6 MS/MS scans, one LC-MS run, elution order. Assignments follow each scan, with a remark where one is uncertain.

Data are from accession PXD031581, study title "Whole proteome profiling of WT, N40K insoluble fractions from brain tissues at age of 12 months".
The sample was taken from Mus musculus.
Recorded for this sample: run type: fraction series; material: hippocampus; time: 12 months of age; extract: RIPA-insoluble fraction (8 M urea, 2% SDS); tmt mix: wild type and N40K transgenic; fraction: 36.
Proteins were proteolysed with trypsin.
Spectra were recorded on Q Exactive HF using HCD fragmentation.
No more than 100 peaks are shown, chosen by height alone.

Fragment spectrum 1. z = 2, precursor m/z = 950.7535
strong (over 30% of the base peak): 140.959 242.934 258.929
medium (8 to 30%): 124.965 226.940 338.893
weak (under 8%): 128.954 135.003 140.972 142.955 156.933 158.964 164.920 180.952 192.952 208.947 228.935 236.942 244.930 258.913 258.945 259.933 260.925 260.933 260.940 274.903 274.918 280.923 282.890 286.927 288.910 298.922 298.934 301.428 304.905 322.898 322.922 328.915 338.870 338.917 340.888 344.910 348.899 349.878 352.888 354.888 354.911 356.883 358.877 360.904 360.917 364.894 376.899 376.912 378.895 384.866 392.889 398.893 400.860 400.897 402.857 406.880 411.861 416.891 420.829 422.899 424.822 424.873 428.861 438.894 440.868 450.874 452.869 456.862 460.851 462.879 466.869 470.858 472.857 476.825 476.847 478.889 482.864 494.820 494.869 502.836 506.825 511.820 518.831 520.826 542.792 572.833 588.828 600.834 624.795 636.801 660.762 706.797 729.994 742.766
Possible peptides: no reliable match
Observed mass: 1899.492 Da

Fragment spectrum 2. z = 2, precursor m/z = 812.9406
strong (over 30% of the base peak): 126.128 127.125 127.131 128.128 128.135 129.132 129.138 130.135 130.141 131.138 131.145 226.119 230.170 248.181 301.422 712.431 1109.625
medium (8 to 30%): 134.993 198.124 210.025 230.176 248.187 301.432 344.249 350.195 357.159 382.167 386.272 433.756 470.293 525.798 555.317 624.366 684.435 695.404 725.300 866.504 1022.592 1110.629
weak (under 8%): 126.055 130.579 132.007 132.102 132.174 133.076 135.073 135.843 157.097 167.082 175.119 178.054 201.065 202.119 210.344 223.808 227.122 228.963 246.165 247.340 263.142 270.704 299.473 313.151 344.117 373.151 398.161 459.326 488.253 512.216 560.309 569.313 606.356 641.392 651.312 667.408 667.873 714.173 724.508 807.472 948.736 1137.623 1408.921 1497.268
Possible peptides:
- [TMT6plex]-RTPGAPGPSSPQML | probable, 90%
Backbone bonds with an ion: 8 of 13; Observed mass: 1623.867 Da
Identified fragments: reporter ion 126.128; reporter ion 127.125; reporter ion 127.131; reporter ion 128.128; reporter ion 128.135; reporter ion 129.132; reporter ion 129.138; reporter ion 130.135; reporter ion 130.141; reporter ion 131.138; reporter ion 131.145; y1 132.102; internal PGA 226.119; internal PGA 13C 227.122; cleaved tag 230.170; y2 263.142; internal SPQ 313.151; internal PQM 357.159; b1 386.272; b7(2+) 433.756; a2 459.326; b2-NH3 470.293; y4 488.253; b9(2+) 525.798; b10-H2O(2+) 560.309; b10(2+) 569.313; b4-NH3 624.366; b4 641.392; a5 684.435; b5-NH3 695.404; b5 712.431; b7 866.504; a10 1109.625; a10 13C 1110.629; b10 1137.623

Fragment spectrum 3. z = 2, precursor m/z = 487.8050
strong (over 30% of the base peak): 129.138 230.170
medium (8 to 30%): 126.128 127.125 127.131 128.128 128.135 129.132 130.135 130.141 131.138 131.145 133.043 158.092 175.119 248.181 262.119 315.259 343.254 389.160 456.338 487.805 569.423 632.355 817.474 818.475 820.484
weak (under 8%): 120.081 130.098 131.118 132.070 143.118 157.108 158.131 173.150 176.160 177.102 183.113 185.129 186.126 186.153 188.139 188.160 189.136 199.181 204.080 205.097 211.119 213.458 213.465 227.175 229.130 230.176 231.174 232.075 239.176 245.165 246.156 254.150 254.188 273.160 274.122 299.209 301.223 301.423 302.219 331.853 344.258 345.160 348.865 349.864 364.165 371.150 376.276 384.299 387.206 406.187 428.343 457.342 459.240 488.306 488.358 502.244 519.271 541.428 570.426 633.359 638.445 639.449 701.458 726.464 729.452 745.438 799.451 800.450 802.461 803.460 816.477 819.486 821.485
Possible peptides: not identified
Observed mass: 973.595 Da

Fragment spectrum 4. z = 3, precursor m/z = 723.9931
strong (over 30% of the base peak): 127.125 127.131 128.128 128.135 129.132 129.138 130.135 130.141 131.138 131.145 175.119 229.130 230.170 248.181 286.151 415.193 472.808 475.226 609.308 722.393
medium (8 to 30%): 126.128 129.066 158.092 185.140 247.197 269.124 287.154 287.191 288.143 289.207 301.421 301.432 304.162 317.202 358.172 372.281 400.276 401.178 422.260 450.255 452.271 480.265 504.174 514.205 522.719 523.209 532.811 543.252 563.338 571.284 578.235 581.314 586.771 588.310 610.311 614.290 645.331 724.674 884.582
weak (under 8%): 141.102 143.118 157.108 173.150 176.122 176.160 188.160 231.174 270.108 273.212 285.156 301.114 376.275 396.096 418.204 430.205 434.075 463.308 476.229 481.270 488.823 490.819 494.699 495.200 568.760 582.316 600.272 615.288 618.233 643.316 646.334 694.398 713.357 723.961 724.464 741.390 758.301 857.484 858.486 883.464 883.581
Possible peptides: none found
Observed mass: 2168.957 Da

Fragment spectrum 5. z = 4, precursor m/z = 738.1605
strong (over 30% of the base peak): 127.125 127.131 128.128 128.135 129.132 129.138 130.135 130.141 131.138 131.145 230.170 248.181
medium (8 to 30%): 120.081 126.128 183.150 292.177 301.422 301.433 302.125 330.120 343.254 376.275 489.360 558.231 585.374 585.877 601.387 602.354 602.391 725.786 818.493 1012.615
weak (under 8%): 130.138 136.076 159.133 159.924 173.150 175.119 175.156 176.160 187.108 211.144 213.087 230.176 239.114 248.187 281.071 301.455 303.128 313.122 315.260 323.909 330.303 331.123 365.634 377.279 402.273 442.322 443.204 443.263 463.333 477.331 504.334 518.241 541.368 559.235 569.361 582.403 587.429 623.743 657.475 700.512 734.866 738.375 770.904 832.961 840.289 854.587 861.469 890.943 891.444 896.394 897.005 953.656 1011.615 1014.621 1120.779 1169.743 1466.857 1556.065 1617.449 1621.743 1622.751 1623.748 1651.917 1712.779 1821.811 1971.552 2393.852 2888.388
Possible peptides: no peptide assigned
Observed mass: 2948.613 Da

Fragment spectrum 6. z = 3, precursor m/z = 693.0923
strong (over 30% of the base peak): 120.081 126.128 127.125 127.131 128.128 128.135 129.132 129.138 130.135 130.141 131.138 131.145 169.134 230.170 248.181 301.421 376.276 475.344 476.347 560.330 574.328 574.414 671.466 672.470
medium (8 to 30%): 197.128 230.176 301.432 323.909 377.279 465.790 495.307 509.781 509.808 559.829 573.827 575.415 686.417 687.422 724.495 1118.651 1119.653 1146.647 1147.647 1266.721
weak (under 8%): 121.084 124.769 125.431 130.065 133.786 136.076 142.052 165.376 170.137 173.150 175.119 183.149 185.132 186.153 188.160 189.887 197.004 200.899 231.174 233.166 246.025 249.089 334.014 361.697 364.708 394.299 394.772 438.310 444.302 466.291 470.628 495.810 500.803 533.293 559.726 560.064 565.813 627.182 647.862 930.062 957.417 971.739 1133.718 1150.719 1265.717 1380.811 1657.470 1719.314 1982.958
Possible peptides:
- [TMT6plex]-RGLFINSEFLPVVK[TMT6plex] | probable, 90%
Backbone bonds with an ion: 6 of 13; Observed mass: 2076.255 Da
Identified fragments: imm(F) 120.081; imm(F) 13C 121.084; reporter ion 126.128; reporter ion 127.125; reporter ion 127.131; reporter ion 128.128; reporter ion 128.135; reporter ion 129.132; reporter ion 129.138; reporter ion 130.135; reporter ion 130.141; reporter ion 131.138; reporter ion 131.145; internal PV-CO 169.134; internal PV-CO 13C 170.137; internal PV 197.128; cleaved tag 230.170; cleaved tag 13C 231.174; y1 376.276; y1 13C 377.279; b6(2+) 465.790; b6(2+) 13C 466.291; y2 475.344; y2 13C 476.347; b8(2+) 573.827; b8(2+) 13C 574.328; y3 574.414; y3 13C 575.415; y4 671.466; y4 13C 672.470; b4-NH3 686.417; b4-NH3 13C 687.422; a8 1118.651; a8 13C 1119.653; b8 1146.647; b8 13C 1147.647